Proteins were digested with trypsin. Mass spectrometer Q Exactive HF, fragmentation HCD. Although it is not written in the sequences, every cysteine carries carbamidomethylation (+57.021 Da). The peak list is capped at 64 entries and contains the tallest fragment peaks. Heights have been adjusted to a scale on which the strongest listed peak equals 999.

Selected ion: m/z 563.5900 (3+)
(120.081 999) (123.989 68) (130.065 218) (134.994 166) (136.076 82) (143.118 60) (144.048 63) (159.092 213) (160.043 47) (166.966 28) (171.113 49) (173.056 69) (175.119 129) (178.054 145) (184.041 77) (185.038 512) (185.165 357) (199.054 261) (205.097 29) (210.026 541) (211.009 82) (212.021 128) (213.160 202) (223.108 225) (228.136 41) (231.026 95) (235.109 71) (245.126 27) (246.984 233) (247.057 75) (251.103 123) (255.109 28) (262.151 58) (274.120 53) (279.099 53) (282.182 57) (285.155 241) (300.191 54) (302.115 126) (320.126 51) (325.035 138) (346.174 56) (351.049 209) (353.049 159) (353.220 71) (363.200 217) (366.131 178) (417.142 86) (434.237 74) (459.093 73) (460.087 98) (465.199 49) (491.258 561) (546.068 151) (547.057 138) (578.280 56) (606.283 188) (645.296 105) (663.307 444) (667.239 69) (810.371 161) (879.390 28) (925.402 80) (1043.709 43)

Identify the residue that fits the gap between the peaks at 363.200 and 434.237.
The gap equals 71.037 and corresponds to alanine (A), which has a residue mass of 71.037.

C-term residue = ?
R, arginine.

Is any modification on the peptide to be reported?
No.

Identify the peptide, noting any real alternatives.
IVSYDWDFGDGATSR [almost certain]

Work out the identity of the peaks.
120.081 -> imm F, 136.076 -> imm Y, 159.092 -> imm W, 173.056 -> int GD, 175.119 -> y1, 185.165 -> a2, 205.097 -> int FG, 213.160 -> b2, 223.108 -> int SY-CO, 245.126 -> y2-NH3, 251.103 -> int SY, 262.151 -> y2, 274.120 -> int DW-CO, 279.099 -> int YD, 282.182 -> b3-H2O, 300.191 -> b3, 302.115 -> int DW, 320.126 -> int DFG, 346.174 -> y3-NH3, 363.200 -> y3, 366.131 -> int SYD, 417.142 -> int DWD, 434.237 -> y4, 465.199 -> int VSYD, 491.258 -> y5, 578.280 -> b5, 606.283 -> y6, 645.296 -> y7-H2O, 663.307 -> y7, 810.371 -> y8, 879.390 -> b7, 925.402 -> y9

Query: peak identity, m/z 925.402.
The ion y9 accounts for m/z 925.402: the last 9 residues (DFGDGATSR), charge 1+.

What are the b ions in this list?
b2, b3, b5 and b7.

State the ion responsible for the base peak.
The ion observed at m/z 120.081 is imm F. It represents the immonium ion of phenylalanine.

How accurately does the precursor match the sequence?
theoretical_mz=563.5899; error=+0.2 ppm.